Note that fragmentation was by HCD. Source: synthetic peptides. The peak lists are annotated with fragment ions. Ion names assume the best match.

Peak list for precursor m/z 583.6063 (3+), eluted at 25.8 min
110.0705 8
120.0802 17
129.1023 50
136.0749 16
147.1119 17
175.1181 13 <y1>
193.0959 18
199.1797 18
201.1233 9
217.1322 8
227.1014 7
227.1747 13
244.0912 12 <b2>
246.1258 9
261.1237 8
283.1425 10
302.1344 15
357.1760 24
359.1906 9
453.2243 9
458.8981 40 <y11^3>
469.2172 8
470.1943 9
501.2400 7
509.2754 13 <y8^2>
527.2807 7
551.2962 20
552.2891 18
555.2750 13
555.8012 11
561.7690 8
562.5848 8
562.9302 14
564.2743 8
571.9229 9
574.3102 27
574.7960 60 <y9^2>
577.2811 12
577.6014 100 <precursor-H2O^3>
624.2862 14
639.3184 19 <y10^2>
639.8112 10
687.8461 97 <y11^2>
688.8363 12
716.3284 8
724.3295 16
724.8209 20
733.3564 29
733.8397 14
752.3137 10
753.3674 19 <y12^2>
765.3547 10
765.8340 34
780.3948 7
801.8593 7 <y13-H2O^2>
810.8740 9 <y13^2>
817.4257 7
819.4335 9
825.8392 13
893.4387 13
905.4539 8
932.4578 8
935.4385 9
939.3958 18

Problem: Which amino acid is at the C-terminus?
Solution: Arginine, symbol R.

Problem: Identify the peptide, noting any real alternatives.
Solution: QDMPEMSQETRLQR 0.99